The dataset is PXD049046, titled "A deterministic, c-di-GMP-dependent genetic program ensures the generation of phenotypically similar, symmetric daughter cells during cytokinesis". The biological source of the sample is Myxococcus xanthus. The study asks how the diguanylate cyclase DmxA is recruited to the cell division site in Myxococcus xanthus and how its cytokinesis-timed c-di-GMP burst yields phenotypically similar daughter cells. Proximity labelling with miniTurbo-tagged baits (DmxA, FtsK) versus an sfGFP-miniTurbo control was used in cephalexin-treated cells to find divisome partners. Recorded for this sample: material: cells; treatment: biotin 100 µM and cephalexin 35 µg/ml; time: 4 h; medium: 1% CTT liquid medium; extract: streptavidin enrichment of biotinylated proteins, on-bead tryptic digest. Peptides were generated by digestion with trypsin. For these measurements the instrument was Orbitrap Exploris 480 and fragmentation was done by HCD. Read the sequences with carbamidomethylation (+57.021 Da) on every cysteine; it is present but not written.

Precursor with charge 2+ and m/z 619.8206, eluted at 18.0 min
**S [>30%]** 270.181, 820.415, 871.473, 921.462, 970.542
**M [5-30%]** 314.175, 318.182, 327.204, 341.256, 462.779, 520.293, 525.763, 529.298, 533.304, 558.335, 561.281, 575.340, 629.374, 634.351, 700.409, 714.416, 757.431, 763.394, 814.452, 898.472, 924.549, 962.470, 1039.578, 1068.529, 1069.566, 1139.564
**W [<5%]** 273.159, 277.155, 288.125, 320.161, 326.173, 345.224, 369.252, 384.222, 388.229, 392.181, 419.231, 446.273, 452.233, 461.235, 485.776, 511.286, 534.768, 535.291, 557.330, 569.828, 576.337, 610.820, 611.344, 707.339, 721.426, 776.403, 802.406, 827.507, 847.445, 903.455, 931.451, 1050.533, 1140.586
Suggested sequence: VAFTGETSTGRL (prob. 0.99)
Precursor mass error: -2.9 ppm
Bonds covered: 9 of 11
Peaks accounted for: 318.182 (b3); 320.161 (int. AFT); 345.224 (y3); 419.231 (b4); 446.273 (y4); 452.233 (y9-18^2); 461.235 (y9^2); 525.763 (y10-18^2); 533.304 (y5); 534.768 (y10^2); 561.281 (y11-18^2); 610.820 (prec-18^2); 634.351 (y6); 763.394 (y7); 802.406 (y8-18); 820.415 (y8); 903.455 (y9-18); 921.462 (y9); 1068.529 (y10); 1139.564 (y11)